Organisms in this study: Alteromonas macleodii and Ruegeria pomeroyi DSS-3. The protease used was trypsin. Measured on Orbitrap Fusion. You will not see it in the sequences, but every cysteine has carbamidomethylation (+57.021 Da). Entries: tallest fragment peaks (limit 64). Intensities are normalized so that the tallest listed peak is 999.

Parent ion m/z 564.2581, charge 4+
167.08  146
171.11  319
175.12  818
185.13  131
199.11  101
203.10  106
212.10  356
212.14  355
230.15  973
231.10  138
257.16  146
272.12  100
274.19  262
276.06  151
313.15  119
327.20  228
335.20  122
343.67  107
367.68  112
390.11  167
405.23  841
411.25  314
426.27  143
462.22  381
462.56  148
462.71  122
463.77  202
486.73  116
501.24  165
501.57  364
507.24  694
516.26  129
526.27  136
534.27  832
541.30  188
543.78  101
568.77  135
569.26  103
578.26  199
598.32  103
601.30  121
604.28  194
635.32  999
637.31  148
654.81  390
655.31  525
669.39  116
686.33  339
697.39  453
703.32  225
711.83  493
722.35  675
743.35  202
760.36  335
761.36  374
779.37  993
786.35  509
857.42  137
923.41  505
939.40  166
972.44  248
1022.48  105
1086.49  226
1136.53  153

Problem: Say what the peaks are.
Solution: y1 +R (175.12), y2 +V (274.19), y3 +M (405.23), y4 +E (534.27), y5 +T (635.32), y6 +S (722.35), y7 +G (779.37), y8 +C (939.40), b2 +TK (230.15), b3 +P (327.20), b9 2+ (463.77), b10 2+ +C (543.78), b11 2+ +D (601.30), y2-NH3 (257.16), y4-H2O (516.26), y7-H2O (761.36), b2-H2O (212.14), int(PT) (199.11), int(TE-CO) (203.10), int(TE) (231.10), int(VDG) (272.12), int(CD) (276.06), int(CDN) (390.11), int(PTKV) (426.27), int(PTKVD) (541.30), int(PTKVDG) (598.32)

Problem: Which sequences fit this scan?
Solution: TKPTKVDGVCDNCGSTEMVR, probability 90%
Probably mixed in: VAPNTANVHMEDVHR, charge 3, m/z 563.94; its peaks: b2 (171.11), y3 (411.25), y4 (526.27), y5 (655.31), y6 (786.35), y7 (923.41), y8 (1022.48), y9 (1136.53)